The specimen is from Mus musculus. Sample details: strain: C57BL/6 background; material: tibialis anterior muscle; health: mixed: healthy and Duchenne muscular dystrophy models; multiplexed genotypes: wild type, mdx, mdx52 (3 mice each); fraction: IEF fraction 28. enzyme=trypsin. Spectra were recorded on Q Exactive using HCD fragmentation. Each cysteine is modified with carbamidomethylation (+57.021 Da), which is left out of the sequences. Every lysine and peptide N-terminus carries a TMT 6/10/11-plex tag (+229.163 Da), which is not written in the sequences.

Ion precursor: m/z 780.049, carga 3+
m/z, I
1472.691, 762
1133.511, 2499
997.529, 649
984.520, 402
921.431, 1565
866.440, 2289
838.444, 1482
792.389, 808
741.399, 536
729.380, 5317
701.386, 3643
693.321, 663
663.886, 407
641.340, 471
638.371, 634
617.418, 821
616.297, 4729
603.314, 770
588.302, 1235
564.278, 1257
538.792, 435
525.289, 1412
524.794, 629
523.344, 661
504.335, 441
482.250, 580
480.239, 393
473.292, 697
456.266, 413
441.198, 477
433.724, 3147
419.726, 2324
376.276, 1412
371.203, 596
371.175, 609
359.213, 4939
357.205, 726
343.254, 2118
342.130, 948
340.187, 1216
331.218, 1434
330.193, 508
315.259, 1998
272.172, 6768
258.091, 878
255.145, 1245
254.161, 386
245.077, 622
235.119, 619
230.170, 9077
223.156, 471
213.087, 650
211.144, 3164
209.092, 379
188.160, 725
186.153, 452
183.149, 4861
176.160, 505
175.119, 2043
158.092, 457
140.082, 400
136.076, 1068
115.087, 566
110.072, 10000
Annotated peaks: 110.072 -> imm(H) | 230.170 -> tag ion | 272.172 -> y2+ | 729.380 -> b4+ | 359.213 -> b1+ | 183.149 -> internal-PL-CO | 616.297 -> b3+ | 701.386 -> a4+ | 211.144 -> internal-PL | 433.724 -> b5++ | 1133.511 -> y9+ | 866.440 -> b5+ | 175.119 -> y1+ | 921.431 -> y7+ | 838.444 -> a5+ | 331.218 -> a1+ | 564.278 -> y4+ | 255.145 -> y2-NH3+ | 588.302 -> a3+ | 340.187 -> internal-PLE | 136.076 -> imm(Y) | 342.130 -> internal-EPD | 258.091 -> internal-PC | 792.389 -> y6+ | 603.314 -> b8++ | 1472.691 -> y12+ | 693.321 -> y5+ | 213.087 -> internal-PD | 245.077 -> internal-DE | 235.119 -> internal-HP | 371.175 -> internal-PCL | 482.250 -> b6++ | 441.198 -> internal-PDEV | 158.092 -> y1-NH3+ | 538.792 -> b7++ | 456.266 -> b2+ | 254.161 -> y2-H2O+
Candidate: EPCLHPLEPDEVEYEPR
Estimated probability: 0.99
Mods: only the fixed ones
Molecular formula: C100[13C]4H157N24[15N]O34S
Theoretical neutral mass: 2337.1150 Da
Cleavages seen: 14 of 16
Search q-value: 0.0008
Protein: Leucyl-cystinyl aminopeptidase (Lnpep, Q8C129)
Protein's organism: Mus musculus
Observed mass: 2337.125 Da
Stretches of unproven order: P9-D10, Y14-E15